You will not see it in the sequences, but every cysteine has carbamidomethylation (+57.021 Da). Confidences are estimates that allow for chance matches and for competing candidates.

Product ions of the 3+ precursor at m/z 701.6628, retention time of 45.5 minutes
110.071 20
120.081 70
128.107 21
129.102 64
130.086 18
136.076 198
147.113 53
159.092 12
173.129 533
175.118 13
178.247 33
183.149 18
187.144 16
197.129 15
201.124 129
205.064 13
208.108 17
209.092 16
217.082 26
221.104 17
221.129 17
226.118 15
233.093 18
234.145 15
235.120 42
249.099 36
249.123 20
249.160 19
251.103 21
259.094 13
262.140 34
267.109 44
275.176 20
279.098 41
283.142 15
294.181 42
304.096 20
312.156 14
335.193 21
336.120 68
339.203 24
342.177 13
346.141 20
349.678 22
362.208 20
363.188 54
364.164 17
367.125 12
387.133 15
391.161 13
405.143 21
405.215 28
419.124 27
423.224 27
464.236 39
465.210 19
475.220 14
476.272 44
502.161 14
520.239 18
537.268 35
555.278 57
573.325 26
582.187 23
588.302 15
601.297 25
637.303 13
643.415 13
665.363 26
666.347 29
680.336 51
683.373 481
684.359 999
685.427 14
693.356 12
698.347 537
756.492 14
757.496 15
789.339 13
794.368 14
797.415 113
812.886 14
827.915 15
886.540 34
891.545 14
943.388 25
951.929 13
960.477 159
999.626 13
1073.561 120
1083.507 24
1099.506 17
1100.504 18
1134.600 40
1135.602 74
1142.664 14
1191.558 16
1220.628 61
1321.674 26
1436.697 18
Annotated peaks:
imm(H): 110.071
imm(F): 120.081
y1-H2O: 129.102
y1-NH3: 130.086
imm(Y): 136.076
y1: 147.113
a2: 173.129
internal-VP: 197.129
b2: 201.124
internal-DT: 217.082
internal-TF-CO: 221.129
y2: 234.145
internal-PH: 235.120
internal-HE-H2O: 249.099
internal-TF: 249.123
internal-YD-CO: 251.103
internal-HE: 267.109
internal-YD: 279.098
internal-DGM: 304.096
y3: 335.193
internal-YDG: 336.120
y6++: 349.678
internal-TFL: 362.208
internal-PHE: 364.164
internal-GMDT: 405.143
internal-DGMD: 419.124
y4: 464.236
internal-PHET: 465.210
y5: 601.297
y6-H2O: 680.336
y6: 698.347
y7: 797.415
y14++: 812.886
y16++: 951.929
y8: 960.477
y9: 1073.561
y10: 1220.628
y11: 1321.674
y12: 1436.697
Ranking: {"SIYDGMDTFLYVPHETSK": "high"}
Modified residues: none; Elemental formula: C95H139N21O31S; Calculated monoisotopic mass: 2101.9667 Da; Explained intensity: 50%; Bonds covered: 14 of 17; Measured neutral mass: 2101.967 Da

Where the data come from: This sample is of Prevotella intermedia ATCC 25611 = DSM 20706 origin. Prevotella intermedia was fractionated into membrane, soluble, detergent-extracted inner membrane and outer membrane vesicle samples to characterise its O-glycoproteome. Some membrane and vesicle samples were partially deglycosylated with trifluoromethanesulfonic acid. Proteins were separated by SDS-PAGE into 12 gel segments, digested and analysed by LC-MS/MS. The sample: strain: ATCC 25611. The proteins underwent trypsin digestion. The measurements were made on Orbitrap Fusion Lumos.